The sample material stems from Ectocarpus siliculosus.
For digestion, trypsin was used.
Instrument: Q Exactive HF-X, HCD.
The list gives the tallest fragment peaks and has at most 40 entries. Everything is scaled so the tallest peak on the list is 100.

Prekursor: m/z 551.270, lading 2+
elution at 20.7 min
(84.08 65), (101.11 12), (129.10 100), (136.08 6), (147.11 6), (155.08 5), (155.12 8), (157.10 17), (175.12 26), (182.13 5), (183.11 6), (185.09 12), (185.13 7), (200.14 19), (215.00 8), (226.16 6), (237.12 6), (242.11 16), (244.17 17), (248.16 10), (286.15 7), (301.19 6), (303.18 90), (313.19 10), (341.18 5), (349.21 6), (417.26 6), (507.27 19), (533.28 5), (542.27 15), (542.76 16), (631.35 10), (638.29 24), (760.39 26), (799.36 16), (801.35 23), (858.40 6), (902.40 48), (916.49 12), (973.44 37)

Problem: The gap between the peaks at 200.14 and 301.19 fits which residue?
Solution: The distance between the peaks is 101.05, which fits the residue mass of threonine (T), 101.05.

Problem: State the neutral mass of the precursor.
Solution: 1100.525 Da [(m/z − 1.00728) × 2].

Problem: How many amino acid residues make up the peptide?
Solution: It has 9 residues.

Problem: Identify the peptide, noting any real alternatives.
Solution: KATYGYDQR
Estimated confidence: 0.99

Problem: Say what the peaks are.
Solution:
| m/z | ion |
|---|---|
| 84.08 | imm K-NH3 |
| 101.11 | a1 |
| 136.08 | imm Y |
| 175.12 | y1 |
| 182.13 | b2-H2O |
| 183.11 | b2-NH3 |
| 200.14 | b2 |
| 286.15 | y2-NH3 |
| 301.19 | b3 |
| 303.18 | y2 |
| 542.27 | parent-H2O^2 |
| 542.76 | parent-NH3^2 |
| 638.29 | y5 |
| 799.36 | b7 |
| 801.35 | y6 |
| 902.40 | y7 |
| 973.44 | y8 |

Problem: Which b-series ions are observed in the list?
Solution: b2, b3 and b7.

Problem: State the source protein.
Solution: Oxidoreductase, NAD-binding, myo-inositol 2-dehydrogenase (Esi_0110_0059, D7FHR9), residues 266 to 274; the same sequence is also encoded elsewhere (other genes: 1).

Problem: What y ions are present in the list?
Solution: y1, y2, y5, y6, y7 and y8.

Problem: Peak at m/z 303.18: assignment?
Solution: At m/z 303.18: y2, corresponding to the last 2 residues (QR), charge 1+.